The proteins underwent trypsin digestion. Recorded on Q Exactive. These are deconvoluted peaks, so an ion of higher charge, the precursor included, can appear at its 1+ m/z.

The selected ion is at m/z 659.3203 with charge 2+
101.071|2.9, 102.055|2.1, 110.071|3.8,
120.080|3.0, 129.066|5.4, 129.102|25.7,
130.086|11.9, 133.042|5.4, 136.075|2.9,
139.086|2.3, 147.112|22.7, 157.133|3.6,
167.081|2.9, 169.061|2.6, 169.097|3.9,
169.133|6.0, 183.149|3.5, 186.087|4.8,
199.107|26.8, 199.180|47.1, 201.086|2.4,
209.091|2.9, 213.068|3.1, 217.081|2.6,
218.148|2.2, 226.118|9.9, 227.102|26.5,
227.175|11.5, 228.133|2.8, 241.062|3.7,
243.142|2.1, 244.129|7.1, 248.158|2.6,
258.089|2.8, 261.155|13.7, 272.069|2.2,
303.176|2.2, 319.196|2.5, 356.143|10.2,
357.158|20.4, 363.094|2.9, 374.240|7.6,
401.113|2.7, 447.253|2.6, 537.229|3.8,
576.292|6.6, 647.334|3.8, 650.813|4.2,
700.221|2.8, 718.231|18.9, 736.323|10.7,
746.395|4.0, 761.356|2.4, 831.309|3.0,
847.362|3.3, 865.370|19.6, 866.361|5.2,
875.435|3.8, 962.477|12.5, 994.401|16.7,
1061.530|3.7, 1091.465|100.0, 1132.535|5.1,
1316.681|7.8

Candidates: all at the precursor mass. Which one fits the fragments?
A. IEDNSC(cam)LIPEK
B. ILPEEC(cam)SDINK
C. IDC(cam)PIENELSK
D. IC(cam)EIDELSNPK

B, i.e. ILPEEC(cam)SDINK. Count of matched b and y ions: 1 for A, 8 for B, 1 for C and 1 for D.

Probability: 0.99
Peak annotations: 147.112 -> y1, 261.155 -> y2, 374.240 -> y3, 576.292 -> y5, 736.323 -> y6, 865.370 -> y7, 1091.465 -> y9, 227.175 -> b2, 129.102 -> y1-H2O, 130.086 -> y1-NH3, 243.142 -> y2-H2O, 244.129 -> y2-NH3, 847.362 -> y7-H2O, 537.229 -> y9-H2O²⁺, 199.180 -> a2, 650.813 -> prec-NH3²⁺, 199.107 -> internal-PE-CO, 209.091 -> internal-PE-H2O, 227.102 -> internal-PE, 228.133 -> internal-IN, 356.143 -> internal-PEE, 363.094 -> internal-C(cam)SD, 718.231 -> internal-PEEC(cam)SD, 102.055 -> immonium E, 133.042 -> immonium C(cam)